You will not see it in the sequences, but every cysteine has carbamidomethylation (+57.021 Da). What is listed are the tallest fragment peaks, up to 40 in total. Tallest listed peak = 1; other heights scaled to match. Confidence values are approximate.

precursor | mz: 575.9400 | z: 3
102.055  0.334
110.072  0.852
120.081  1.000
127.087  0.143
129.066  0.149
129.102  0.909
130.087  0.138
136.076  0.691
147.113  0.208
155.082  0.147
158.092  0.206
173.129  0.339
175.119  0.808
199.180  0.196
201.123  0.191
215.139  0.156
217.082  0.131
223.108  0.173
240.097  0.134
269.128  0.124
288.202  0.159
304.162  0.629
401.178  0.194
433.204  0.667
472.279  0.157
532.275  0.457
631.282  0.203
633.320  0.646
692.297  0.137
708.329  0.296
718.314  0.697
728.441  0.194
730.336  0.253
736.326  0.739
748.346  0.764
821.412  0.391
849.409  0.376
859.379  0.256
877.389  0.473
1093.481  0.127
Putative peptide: ERDFTSLEN(+0.98)TVEER, 90%
Theoretical neutral mass: 1724.7853 Da
Bond coverage: 9 of 13
Source protein: Cytoskeleton-associated protein 4 (CKAP4, Q07065)
Organism: Homo sapiens
Residues the ladder does not order: E1-D3, F4-S6
Matched peaks:
- a1, 102.055
- imm. F, 120.081
- y1-NH3, 158.092
- internal SL-CO, 173.129
- y1, 175.119
- internal SL, 201.123
- internal N(+0.98)T, 217.082
- y2, 304.162
- b3, 401.178
- y3, 433.204
- y4, 532.275
- b5-H2O, 631.282
- y5, 633.320
- a6, 708.329
- b6-H2O, 718.314
- y6-H2O, 730.336
- b6, 736.326
- y6, 748.346
- a7, 821.412
- b7, 849.409
- y7-H2O, 859.379
- y7, 877.389
- b9, 1093.481

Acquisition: The biological source of the sample is Homo sapiens. Sample details: material: fibroblast cells; treatment: interleukin 1-beta; extract: nuclear protein fraction; method: data-dependent LC-MS/MS, Q Exactive, label-free. Peptides were generated by digestion with trypsin. The spectra were recorded with HCD fragmentation.